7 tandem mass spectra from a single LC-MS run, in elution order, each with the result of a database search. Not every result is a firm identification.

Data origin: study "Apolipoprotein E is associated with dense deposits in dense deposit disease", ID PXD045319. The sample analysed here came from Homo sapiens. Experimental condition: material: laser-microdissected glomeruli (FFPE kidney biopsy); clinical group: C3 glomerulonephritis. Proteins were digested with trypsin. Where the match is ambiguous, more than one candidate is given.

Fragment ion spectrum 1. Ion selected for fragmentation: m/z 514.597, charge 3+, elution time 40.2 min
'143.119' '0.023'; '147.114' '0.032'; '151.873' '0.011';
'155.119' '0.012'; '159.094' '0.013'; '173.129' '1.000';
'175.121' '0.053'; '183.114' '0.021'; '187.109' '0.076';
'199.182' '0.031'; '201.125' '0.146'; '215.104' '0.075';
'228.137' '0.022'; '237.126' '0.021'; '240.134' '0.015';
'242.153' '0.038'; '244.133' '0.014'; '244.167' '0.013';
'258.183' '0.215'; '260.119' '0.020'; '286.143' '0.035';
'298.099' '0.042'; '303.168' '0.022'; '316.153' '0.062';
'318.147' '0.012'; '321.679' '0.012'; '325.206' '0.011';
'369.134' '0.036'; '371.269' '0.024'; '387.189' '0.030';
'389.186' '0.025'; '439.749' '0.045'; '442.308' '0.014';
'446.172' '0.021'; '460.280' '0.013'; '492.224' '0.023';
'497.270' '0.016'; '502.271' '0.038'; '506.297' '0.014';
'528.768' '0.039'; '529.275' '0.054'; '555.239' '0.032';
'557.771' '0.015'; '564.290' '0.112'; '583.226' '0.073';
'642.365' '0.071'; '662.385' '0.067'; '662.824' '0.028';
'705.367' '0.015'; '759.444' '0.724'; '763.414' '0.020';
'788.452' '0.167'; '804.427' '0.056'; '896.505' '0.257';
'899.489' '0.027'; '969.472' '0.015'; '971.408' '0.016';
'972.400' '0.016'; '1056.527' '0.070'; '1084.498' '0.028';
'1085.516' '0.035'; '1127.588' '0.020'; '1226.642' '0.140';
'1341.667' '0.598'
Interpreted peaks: none
Candidate: unknown

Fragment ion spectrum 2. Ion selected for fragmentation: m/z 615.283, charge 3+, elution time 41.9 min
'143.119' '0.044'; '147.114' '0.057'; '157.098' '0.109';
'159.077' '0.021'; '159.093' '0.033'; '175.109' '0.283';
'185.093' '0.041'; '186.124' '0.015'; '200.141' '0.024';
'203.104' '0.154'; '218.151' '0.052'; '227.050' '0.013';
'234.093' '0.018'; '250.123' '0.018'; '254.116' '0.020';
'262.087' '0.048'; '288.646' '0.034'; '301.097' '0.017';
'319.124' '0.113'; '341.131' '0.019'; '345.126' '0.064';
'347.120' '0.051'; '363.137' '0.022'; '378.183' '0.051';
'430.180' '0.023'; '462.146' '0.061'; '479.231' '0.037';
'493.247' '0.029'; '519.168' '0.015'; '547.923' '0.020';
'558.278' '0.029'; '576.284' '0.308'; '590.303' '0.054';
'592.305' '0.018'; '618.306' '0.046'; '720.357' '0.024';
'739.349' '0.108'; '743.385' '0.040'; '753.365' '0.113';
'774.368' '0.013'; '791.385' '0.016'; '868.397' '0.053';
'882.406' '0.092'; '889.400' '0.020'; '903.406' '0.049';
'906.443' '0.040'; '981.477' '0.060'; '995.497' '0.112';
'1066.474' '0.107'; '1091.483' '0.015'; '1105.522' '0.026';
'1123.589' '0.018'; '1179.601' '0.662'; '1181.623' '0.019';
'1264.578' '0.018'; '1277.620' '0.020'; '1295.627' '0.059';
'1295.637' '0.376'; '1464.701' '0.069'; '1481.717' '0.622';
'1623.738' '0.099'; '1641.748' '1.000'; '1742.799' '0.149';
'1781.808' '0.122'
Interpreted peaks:
1641.748 y13
1481.717 y12
175.109 a2
203.104 b2
1742.799 y14
753.365 y6
319.124 int C[Carbamidomethyl]W-28
995.497 y8
1623.738 y13-18
882.406 y7
1464.701 y12-17
345.126 b3-18
462.146 int C[Carbamidomethyl]WD
1295.627 y11
147.114 y1
590.303 y5
218.151 y2
347.120 int C[Carbamidomethyl]W
262.087 int TC[Carbamidomethyl]
185.093 b2-18
159.093 immonium W
493.247 y4
200.141 y2-18
363.137 b3
1277.620 y11-18
547.923 y13^3
1123.589 y9
234.093 int TC[Carbamidomethyl]-28
1091.483 b9
186.124 int GK
519.168 int C[Carbamidomethyl]WDG
Candidate: TTC[Carbamidomethyl]WDGKLEYPTC[Propionamide]AK [favoured, 75%]

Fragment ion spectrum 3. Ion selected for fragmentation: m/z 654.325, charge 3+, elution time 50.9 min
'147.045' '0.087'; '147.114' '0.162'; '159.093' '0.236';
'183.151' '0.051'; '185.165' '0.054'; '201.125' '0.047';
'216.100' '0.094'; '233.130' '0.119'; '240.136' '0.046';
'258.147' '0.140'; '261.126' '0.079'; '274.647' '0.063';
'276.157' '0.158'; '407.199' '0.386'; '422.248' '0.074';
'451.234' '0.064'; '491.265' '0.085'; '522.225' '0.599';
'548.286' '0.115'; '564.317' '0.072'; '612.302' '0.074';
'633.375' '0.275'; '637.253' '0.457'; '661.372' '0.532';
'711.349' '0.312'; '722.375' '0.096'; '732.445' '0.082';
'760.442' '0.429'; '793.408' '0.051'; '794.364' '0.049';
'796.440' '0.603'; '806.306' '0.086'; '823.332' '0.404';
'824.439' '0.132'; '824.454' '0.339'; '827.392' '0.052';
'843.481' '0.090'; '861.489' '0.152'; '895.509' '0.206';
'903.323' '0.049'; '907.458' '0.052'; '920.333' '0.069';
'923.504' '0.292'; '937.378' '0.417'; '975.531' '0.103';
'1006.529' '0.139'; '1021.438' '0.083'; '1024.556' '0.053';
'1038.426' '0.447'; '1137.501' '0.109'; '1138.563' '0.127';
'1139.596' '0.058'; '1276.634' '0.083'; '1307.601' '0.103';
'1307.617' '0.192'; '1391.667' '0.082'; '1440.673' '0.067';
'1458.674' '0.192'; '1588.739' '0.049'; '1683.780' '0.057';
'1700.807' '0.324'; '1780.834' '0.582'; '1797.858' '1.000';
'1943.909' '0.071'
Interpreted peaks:
147.114 y1
276.157 y2
258.147 y2-18
722.375 y6
612.302 b5
907.458 y8
827.392 b7
793.408 y7
Candidate: [Carbamidomethyl]-KDDPVTNLNNAFEVAEK [outside chance, 25%]; or K[Carbamidomethyl]DDPVTNLNNAFEVAEK [outside chance, 10%]
The peaks do not settle the modification site.

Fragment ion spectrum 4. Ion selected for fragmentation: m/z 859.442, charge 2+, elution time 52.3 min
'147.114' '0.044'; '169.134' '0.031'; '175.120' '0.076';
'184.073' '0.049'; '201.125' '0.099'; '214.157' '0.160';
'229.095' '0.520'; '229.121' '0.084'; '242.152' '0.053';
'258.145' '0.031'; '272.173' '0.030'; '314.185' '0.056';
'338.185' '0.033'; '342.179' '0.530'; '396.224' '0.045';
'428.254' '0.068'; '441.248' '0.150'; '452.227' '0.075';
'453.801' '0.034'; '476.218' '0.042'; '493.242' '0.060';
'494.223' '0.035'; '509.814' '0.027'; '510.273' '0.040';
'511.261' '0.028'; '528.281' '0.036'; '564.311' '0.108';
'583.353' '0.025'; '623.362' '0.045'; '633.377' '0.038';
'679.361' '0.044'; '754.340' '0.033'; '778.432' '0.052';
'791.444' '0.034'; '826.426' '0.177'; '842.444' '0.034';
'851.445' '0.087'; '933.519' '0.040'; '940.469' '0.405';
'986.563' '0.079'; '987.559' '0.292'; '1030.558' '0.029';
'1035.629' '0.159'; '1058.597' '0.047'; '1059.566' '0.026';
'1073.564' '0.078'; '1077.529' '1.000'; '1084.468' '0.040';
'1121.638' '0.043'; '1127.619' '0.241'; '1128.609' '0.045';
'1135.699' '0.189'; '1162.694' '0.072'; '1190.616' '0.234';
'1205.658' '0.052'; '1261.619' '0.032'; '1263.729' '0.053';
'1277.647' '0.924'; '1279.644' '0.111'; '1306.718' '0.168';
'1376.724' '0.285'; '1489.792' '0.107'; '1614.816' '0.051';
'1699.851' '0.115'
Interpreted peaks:
1077.529 y8
1277.647 y10
342.179 b3
229.095 b2
940.469 y7
1376.724 y11
1190.616 y9
826.426 y6
441.248 b4
1489.792 y12
201.125 int SI
175.120 y1
452.227 y3
314.185 a3
778.432 b7
623.362 b6-18
679.361 y5
510.273 b5-18
528.281 b5
338.185 y2
Candidate: [Carbamidomethyl]-GNLVSIHNFNINYR [favoured, 75%]

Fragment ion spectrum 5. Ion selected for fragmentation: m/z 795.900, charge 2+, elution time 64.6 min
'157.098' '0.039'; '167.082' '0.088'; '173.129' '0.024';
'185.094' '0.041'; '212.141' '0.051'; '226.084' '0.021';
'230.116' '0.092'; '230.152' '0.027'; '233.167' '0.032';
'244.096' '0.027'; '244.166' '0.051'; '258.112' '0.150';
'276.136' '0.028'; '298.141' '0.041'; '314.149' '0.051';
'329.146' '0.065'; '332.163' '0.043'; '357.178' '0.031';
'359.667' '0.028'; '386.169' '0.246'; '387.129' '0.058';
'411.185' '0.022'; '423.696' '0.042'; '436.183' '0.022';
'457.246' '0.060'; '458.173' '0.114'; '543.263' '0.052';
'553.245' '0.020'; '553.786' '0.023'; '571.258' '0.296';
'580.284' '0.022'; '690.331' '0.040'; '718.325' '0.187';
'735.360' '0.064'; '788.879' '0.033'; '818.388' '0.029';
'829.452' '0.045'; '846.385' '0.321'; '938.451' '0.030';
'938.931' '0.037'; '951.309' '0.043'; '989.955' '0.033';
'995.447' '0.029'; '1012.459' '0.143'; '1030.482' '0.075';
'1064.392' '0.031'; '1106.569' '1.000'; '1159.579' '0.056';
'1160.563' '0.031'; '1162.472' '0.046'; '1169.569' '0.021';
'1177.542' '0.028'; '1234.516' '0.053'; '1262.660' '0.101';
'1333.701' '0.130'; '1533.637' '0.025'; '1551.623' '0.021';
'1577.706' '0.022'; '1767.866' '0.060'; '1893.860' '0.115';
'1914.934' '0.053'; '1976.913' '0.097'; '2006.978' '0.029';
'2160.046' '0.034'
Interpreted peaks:
1106.569 y9
386.169 b4
258.112 b2
1333.701 y12
1262.660 y11
230.116 a2
329.146 b3
298.141 int PAE
357.178 int EAGV
553.786 y9^2
Candidate: [Carbamidomethyl]-AEAGVPAEFSIWTR [uncertain, 40%]

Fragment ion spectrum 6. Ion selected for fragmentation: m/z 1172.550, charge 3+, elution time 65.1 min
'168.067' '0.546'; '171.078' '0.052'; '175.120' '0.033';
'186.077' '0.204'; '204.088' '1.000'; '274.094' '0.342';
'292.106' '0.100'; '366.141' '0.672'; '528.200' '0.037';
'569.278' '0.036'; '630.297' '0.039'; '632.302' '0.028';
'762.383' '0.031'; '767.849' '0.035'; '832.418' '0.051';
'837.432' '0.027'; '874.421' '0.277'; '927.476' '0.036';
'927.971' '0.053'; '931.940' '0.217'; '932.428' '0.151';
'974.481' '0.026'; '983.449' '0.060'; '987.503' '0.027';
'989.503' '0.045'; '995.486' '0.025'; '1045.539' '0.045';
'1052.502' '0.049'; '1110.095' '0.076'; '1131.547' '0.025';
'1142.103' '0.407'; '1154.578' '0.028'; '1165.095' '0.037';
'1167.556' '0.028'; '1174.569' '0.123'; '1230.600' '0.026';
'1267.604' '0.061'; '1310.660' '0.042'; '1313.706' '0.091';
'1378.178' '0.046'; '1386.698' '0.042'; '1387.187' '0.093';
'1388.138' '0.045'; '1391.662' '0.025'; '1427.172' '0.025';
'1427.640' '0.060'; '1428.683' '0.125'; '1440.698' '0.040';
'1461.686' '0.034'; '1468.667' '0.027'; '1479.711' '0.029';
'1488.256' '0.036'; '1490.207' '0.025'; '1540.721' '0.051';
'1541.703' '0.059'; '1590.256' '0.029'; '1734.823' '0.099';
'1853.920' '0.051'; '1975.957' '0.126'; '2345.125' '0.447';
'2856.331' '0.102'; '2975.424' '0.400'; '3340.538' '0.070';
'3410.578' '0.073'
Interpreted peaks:
2345.125 b22-18
931.940 b18^2
1975.957 b19
292.106 b3-18
1734.823 b17
1267.604 y11
1427.640 y12
983.449 b10
1540.721 y13
832.418 y7
1052.502 y9
767.849 b15^2
632.302 y5
995.486 y8
Candidate: N[Deamidated]GHSESSGLIHLEGDTVQIIC[Carbamidomethyl]NTGYSLQNNEK [favoured, 75%]

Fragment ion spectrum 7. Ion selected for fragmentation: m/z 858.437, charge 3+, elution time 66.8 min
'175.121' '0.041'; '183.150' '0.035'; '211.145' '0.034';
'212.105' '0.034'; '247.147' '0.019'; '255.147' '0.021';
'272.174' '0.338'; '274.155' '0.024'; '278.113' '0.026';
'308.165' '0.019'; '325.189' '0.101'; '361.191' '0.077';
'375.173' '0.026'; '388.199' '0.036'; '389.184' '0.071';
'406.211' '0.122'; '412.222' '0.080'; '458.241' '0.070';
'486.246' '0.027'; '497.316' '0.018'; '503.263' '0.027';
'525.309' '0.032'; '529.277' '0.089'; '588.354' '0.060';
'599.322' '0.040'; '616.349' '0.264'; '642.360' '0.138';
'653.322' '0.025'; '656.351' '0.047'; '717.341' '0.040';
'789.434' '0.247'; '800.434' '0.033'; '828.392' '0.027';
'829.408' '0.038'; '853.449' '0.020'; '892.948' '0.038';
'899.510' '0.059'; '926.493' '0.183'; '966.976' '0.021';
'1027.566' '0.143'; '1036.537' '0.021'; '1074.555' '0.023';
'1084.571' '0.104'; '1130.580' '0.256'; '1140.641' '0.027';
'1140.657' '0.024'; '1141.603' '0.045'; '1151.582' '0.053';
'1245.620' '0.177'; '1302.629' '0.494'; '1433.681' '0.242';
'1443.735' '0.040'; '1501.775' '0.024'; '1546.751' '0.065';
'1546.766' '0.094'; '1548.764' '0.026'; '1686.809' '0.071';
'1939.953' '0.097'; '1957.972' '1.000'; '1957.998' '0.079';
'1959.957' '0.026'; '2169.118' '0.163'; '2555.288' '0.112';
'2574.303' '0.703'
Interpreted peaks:
1957.972 y18
1302.629 y12
272.174 y2
616.349 b5
1130.580 y10
789.434 y7
1433.681 y13
926.493 y8
1245.620 y11
1027.566 b9
642.360 y6
406.211 b3
1084.571 y20^2
325.189 int NPI
1939.953 y18-18
529.277 y5
412.222 int PSVQ
389.184 b3-17
458.241 y4
1546.751 y14
588.354 a5
899.510 b8
1151.582 b21^2
656.351 b12-17^2
175.121 y1
717.341 y13^2
1443.735 b13
599.322 b5-17
829.408 y15-17^2
892.948 b16^2
388.199 b3-18
183.150 int PI-28
211.145 int PI
212.105 int NP
800.434 b7
525.309 int PSVQL
1140.641 b10
503.263 b4
486.246 b4-17
278.113 int YN
274.155 b2-18
255.147 y2-17
Candidate: KYNPIPSVQLMGN[Deamidated]GFHFLAGEPR [secure, 99%]
Molecular formula: C118H177N31O32S
Protein match: Complement component C6 (C6, P13671)
Residues whose order the peaks leave open: K1-N3, P6-S7, G14-F15, G20-E21